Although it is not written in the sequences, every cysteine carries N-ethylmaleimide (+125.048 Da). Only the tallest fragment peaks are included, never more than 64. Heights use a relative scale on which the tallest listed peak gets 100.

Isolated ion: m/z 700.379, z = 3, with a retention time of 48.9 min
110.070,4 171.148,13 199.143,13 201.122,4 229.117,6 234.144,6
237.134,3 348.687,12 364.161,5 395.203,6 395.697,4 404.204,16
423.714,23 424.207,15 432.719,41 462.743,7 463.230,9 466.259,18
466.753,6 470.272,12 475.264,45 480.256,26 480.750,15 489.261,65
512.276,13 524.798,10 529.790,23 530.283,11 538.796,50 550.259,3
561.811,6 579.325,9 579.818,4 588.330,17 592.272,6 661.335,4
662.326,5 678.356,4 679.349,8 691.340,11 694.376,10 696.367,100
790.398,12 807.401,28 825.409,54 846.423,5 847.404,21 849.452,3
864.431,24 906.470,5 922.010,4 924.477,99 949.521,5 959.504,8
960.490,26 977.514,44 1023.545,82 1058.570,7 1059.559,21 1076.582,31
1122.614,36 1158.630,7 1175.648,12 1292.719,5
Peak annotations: y2 = 234.14; y4 = 470.27; y6 = 696.37; y6^2 = 348.69; y7 = 825.41; y8 = 924.48; y8^2 = 462.74; y9 = 1023.55; y9^2 = 512.28; y10 = 1122.61; y10^2 = 561.81; y12 = 1292.72; y17^2 = 922.01; b6 = 679.35; b7^2 = 404.20; b8 = 864.43; b8^2 = 432.72; b9 = 977.51; b9^2 = 489.26; b10 = 1076.58; b10^2 = 538.80; b11 = 1175.65; b11^2 = 588.33; y6-H2O = 678.36; y8-H2O = 906.47; b6-H2O = 661.34; b6-NH3 = 662.33; b7-H2O^2 = 395.20; b7-NH3^2 = 395.70; b8-H2O = 846.42; b8-NH3 = 847.40; b8-H2O^2 = 423.71; b8-NH3^2 = 424.21; b9-H2O = 959.50; b9-NH3 = 960.49; b9-H2O^2 = 480.26; b9-NH3^2 = 480.75; b10-H2O = 1058.57; b10-NH3 = 1059.56; b10-H2O^2 = 529.79; b10-NH3^2 = 530.28; b11-NH3 = 1158.63; b11-H2O^2 = 579.33; b11-NH3^2 = 579.82; a9 = 949.52; precursor-H2O^3 = 694.38; int(VV-CO) = 171.15; int(VV) = 199.14; int(VE-CO) = 201.12; int(VE) = 229.12; int(HV) = 237.13; int(PEH) = 364.16; int(PEHV) = 463.23; int(PEHVS) = 550.26; immonium H = 110.07
Sequences that fit:
1) QQAHTLQGLVVVEPEHVSK | very high
Modified residues: none | Theoretical neutral mass: 2098.1171 Da | Share of listed intensity explained: 88% | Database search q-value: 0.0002 | Measured neutral mass: 2098.115 Da

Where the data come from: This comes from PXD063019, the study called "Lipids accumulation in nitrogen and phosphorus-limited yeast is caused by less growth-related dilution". The study's record names Yarrowia lipolytica and Rhodotorula toruloides. The peptides come from proteins digested with trypsin. The experiment used HCD for fragmentation.